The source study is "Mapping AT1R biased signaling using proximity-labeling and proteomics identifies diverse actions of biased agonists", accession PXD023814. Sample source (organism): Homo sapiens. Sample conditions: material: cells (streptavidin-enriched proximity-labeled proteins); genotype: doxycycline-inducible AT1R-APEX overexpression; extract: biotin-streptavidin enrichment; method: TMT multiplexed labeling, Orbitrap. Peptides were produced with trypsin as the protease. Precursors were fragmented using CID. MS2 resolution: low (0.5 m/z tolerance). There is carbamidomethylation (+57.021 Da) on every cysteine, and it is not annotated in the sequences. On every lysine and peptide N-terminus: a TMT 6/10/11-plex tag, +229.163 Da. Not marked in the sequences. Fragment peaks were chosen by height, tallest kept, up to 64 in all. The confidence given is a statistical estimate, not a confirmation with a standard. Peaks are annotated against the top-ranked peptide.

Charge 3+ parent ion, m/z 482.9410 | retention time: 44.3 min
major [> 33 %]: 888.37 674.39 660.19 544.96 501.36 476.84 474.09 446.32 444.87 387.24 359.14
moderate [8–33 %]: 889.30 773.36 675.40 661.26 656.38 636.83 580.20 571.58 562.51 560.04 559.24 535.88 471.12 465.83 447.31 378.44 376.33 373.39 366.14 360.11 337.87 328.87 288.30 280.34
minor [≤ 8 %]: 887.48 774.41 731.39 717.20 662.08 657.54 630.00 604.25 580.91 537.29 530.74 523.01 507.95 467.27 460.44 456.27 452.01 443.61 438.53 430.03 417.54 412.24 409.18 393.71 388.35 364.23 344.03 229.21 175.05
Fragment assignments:
| m/z | ion |
|---|---|
| 175.05 | y1 |
| 288.30 | y2 |
| 359.14 | y3 |
| 446.32 | y4 |
| 559.24 | y5 |
| 280.34 | y5++ |
| 674.39 | y6 |
| 337.87 | y6++ |
| 660.19 | b4 |
| 773.36 | b5 |
| 387.24 | b5++ |
| 888.37 | b6 |
| 444.87 | b6++ |
| 501.36 | b7++ |
| 544.96 | b8++ |
| 580.20 | b9++ |
| 636.83 | b10++ |
| 412.24 | b2-H2O |
| 535.88 | b8-H2O++ |
| 476.84 | parent-H2O+++ |
| 360.11 | y3 isotope |
| 447.31 | y4 isotope |
| 661.26 | b4 isotope |
| 675.40 | y6 isotope |
| 774.41 | b5 isotope |
| 889.30 | b6 isotope |
Sequences that fit:
  SLDDIDLSALR: 99%
Calculated monoisotopic mass: 1445.7929 Da
Error: +5.7 ppm
Bond coverage: 7 of 10
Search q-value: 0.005
From protein: Misshapen-like kinase 1 (MINK1, Q8N4C8)
Residues: 9-19
Organism: Homo sapiens
Residues the ladder does not order: S1-D4